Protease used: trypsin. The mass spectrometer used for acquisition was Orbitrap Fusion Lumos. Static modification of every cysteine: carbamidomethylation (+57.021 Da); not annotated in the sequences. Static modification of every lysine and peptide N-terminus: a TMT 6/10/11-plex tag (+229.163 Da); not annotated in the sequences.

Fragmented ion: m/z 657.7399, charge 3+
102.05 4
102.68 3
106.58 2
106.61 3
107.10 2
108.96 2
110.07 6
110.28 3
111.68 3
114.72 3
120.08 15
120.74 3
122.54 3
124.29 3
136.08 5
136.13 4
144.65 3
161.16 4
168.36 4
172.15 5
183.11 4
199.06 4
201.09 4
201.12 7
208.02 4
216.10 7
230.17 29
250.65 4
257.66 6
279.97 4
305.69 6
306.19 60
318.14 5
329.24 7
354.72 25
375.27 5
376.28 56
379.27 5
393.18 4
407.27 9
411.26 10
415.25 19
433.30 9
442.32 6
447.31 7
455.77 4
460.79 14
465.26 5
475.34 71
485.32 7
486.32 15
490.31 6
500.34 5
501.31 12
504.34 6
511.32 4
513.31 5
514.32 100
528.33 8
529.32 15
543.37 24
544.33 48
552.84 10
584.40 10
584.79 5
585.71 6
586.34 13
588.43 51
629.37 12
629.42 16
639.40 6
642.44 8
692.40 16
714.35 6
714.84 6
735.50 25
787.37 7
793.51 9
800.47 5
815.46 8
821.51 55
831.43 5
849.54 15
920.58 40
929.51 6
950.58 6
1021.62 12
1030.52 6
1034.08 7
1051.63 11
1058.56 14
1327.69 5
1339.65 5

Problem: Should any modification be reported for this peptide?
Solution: No modifications to list.

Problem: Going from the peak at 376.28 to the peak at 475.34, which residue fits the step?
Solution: The gap is 99.06, which matches valine (V), residue mass 99.07.

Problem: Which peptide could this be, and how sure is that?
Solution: GQVPPLVTTNFLVK
Confidence: 99%

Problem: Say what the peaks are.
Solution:
  376.28 y1
  475.34 y2
  588.43 y3
  735.50 y4
  849.54 y5
  950.58 y6
  1051.63 y7
  415.25 b2
  514.32 b3
  821.51 b6
  920.58 b7
  1021.62 b8
  486.32 a3
  793.51 a6
  183.11 int VT-H2O
  201.12 int VT
  216.10 int TN
  407.27 int VPPL
  411.26 int PLVT
  120.08 Imm-F
  230.17 intact tag

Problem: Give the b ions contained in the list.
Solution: b2, b3, b6, b7 and b8.

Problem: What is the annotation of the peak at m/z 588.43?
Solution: The peak at m/z 588.43 belongs to y3, i.e. the last 3 residues (LVK), charge 1+.

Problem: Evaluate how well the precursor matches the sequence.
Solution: That is an error of +0.4 ppm, since the calculated m/z is 657.7396.